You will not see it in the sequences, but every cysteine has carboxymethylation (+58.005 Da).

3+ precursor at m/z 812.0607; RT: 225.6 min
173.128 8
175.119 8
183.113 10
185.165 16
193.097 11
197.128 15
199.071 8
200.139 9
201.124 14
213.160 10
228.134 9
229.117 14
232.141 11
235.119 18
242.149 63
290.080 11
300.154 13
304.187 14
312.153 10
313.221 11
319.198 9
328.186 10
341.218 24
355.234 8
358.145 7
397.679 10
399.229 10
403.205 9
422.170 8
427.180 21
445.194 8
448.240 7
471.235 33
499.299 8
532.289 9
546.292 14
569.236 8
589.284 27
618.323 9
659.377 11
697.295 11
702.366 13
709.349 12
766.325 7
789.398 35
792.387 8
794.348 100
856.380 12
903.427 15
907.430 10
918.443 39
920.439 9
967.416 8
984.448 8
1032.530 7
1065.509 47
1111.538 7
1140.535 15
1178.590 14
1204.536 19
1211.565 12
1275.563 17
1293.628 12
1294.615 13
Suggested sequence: GALVLGYEGWLAGYQM(+15.99)NFETAK
Conf.: 90%
PTMs: oxidation on M16; Calculated mass: 2433.1675 Da; Error: -3.0 ppm; Share of listed intensity explained: 25%; Bonds covered: 9 of 21; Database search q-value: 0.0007; Protein's organism: Callithrix jacchus; Precursor neutral mass: 2433.160 Da; Order not fixed by the main ion series: G1-L3, L5-L11, G13-Y14, N17-F18, T20-K22
Fragment matches: 242.149 b3, 341.218 b4, 1204.536 y10, 1275.563 y11, 1140.535 y10-CH4SO, 201.124 y2-NH3, 1211.565 y11-CH4SO, 856.380 y7, 709.349 y6, 313.221 a4, 200.139 y2-H2O, 319.198 y3, 967.416 y8-NH3, 984.448 y8, 792.387 y7-CH4SO, 448.240 y4

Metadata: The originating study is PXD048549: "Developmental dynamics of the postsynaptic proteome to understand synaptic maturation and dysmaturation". The study covers Callithrix jacchus and Mus musculus. Conditions of this sample: health: normal; time: adult; extract: postsynaptic density fraction. Digestion was done with trypsin. Instrument: Q Exactive HF-X (fragmentation by HCD).